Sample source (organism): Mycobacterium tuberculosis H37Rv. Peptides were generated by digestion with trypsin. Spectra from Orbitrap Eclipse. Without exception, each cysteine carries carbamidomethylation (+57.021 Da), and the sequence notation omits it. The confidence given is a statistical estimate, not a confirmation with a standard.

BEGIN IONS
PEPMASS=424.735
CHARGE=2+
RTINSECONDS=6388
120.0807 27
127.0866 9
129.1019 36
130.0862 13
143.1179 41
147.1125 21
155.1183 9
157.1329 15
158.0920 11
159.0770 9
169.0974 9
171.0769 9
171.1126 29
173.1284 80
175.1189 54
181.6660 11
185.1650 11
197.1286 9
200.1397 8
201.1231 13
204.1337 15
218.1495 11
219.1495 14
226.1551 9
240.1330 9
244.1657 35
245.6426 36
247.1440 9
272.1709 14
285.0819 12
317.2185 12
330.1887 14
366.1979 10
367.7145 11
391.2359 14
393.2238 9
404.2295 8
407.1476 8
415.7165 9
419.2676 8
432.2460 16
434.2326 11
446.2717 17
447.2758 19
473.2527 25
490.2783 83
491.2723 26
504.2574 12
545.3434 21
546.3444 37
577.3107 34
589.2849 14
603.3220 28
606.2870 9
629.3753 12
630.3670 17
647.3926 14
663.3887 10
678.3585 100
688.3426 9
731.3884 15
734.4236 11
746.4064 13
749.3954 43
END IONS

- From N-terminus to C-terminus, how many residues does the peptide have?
  Number of residues: 8.

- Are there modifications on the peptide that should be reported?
  None.

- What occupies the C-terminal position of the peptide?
  It is arginine (R).

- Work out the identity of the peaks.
  175.1189 [y1 +R], 393.2238 [y3 +AF], 490.2783 [y4 +P], 245.6426 [y4++], 577.3107 [y5 +S], 678.3585 [y6 +T], 749.3954 [y7 +A], 171.1126 [b2 +VA], 158.0920 [y1-NH3], 473.2527 [y4-NH3], 731.3884 [y7-H2O], 366.1979 [y7-H2O++], 143.1179 [a2], 244.1657 [a3], 169.0974 [PA internal], 120.0807 [immonium F]

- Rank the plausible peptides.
  VATSPAFR [very high]

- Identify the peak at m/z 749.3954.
  m/z 749.3954 represents y7, namely the last 7 residues (ATSPAFR), charge 1+.